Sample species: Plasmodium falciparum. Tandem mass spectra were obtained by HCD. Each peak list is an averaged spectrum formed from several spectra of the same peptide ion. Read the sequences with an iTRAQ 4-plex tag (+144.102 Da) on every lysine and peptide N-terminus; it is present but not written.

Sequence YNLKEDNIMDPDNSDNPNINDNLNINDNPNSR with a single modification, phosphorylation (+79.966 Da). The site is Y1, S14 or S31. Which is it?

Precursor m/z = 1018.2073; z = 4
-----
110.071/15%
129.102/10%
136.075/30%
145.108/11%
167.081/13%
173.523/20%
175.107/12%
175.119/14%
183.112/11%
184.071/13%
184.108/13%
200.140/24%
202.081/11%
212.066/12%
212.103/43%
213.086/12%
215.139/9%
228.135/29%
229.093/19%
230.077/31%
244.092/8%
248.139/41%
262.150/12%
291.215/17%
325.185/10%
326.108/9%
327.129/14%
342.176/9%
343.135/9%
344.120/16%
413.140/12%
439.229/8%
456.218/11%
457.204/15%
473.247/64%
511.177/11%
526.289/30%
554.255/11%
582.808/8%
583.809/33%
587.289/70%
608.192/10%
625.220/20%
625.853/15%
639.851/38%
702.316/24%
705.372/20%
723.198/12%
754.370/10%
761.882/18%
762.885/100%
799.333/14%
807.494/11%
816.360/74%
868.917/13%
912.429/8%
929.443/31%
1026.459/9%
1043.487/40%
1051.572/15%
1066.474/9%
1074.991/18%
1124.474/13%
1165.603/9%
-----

Checked against b6 2+ at 526.289, b8 2+ at 639.851 and b10 2+ at 762.885: S14 fits, no fit for Y1. What is seen for y4 at 473.247, y5 at 587.289 and y7 at 816.360 fits S14 and does not fit S31. The answer is S14, corresponding to YNLKEDNIMDPDNS[Phospho]DNPNINDNLNINDNPNSR.

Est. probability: 99%
Labelled peaks:
mz,ion
136.075,imm(Y)
145.108,tag ion
175.119,y1
184.071,int(NS-H2O)
184.108,int(NP-CO)
200.140,int(NL-CO)
202.081,int(NS)
212.103,int(NP)
213.086,int(DP)
228.135,int(NL)
230.077,int(DN)
262.150,y2
325.185,int(PNI)
327.129,int(PDN)
342.176,int(NIN)
344.120,int(NDN)
439.229,int(NPNI)
456.218,y4-NH3
457.204,int(IMDP)
473.247,y4
526.289,b6 2+
554.255,int(PNIND)
587.289,y5
639.851,b8 2+
702.316,y6
705.372,b9 2+
723.198,int(PDNS[Phospho]DN)
754.370,b10-NH3 2+
762.885,b10 2+
799.333,y7-NH3
807.494,b4
816.360,y7
868.917,b12 2+
912.429,y16 2+
929.443,y8
1026.459,y9-NH3
1043.487,y9
1051.572,b6
1074.991,b16-H3PO4 2+
1165.603,b7